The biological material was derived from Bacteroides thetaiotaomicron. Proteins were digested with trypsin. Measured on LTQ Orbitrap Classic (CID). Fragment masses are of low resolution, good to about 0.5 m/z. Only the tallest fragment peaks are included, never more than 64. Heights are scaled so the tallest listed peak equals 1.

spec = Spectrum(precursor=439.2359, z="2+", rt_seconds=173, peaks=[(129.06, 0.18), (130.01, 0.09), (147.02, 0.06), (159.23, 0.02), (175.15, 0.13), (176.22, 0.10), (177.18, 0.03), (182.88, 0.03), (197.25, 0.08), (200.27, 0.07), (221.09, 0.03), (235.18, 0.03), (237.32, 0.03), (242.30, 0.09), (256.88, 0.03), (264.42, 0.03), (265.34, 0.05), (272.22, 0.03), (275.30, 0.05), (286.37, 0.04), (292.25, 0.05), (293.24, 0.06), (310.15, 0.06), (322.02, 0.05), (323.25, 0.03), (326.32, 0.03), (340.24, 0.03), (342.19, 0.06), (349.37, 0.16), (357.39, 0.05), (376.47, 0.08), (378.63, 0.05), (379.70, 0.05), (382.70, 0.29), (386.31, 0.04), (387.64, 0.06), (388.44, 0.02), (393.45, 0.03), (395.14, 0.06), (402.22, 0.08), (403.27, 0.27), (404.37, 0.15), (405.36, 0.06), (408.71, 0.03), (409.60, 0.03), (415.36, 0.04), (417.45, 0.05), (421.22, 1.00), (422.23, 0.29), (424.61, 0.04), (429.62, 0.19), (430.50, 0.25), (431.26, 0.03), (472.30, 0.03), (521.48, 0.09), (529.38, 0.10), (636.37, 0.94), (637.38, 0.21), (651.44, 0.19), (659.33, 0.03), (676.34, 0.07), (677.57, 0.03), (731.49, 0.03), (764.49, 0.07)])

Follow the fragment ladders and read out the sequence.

The precursor has m/z 439.2359 and charge 2+, which gives a neutral mass of 876.457 Da.

Beginning at water plus a proton (19.018), read the y ions from the C-terminus:
y ion 349.37: +330.35 = residues left unassigned
y ion 521.48: +172.11 = a gap that could be A + T, or D + G
y ion 636.37: +114.89 = D
y ion 764.49: +128.12 = K/Q
From the last y ion up to MH+: 112.97 = L/I

b series, reading in from the N-terminus, initial value a proton (1.007):
b2 242.30: +241.29 = a gap that could be K/Q + L/I
b3 357.39: +115.09 = D
b5 529.38: +171.99 = a gap that could be A + T, or D + G
b7 731.49: +202.11 = a gap that could be A + M, or C + V, or D + S, or T + T
Subtracting water and the last b ion from MH+: 127.96 = K/Q

These singly charged ions give only part of the sequence: L(K/Q)D<171.99><202.11>(K/Q). Leu and Ile weigh the same, so both are written L.

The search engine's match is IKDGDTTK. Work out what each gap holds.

GD weighs 172.048, for the gap of 171.99.
TT weighs 202.095, for the gap of 202.11.
Peptide mass: 876.455 Da (calculated).

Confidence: 90%
Annotation: y3 at 349.37; y5 at 521.48; y6 at 636.37; y7 at 764.49; y7^2 at 382.70; b2 at 242.30; b3 at 357.39; b5 at 529.38; b7 at 731.49; b3-NH3 at 340.24; a4 at 386.31; prec-H2O^2 at 430.50; y6 13C at 637.38